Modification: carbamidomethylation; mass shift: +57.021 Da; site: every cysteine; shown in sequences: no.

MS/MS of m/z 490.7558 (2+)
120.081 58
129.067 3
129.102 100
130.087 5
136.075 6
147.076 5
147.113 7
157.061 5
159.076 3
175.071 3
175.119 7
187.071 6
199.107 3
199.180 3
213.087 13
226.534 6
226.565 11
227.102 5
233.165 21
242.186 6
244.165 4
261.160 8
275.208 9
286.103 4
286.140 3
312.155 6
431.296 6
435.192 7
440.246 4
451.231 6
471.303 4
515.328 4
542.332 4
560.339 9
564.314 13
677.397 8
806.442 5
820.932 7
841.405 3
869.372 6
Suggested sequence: SSEIIERF
Probability correct: 0.85
Elemental formula: C43H69N11O15
Share of listed intensity explained: 27%
Neutral mass: 979.497 Da
Cleavage: one end was not made by the enzyme
Order not fixed by the main ion series: E6-F8
Fragment matches:
120.081 58 immonium F
129.067 3 ?
129.102 100 ?
130.087 5 ?
136.075 6 ?
147.076 5 a2
147.113 7 ?
157.061 5 b2-18
159.076 3 ?
175.071 3 b2
175.119 7 ?
187.071 6 ?
199.107 3 ?
199.180 3 ?
213.087 13 ?
226.534 6 ?
226.565 11 ?
227.102 5 ?
233.165 21 ?
242.186 6 ?
244.165 4 ?
261.160 8 ?
275.208 9 ?
286.103 4 b3-18
286.140 3 ?
312.155 6 ?
431.296 6 ?
435.192 7 ?
440.246 4 ?
451.231 6 y3
471.303 4 ?
515.328 4 ?
542.332 4 ?
560.339 9 ?
564.314 13 y4
677.397 8 y5
806.442 5 y6
820.932 7 ?
841.405 3 ?
869.372 6 ?

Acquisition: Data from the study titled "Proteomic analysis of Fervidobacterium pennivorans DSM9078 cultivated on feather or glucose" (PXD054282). Sample from Fervidobacterium pennivorans DSM 9078. Experimental condition: strain: DSM 9078; genome: CP003260. The proteins had been digested by trypsin. The peptides were measured on Orbitrap Exploris 480.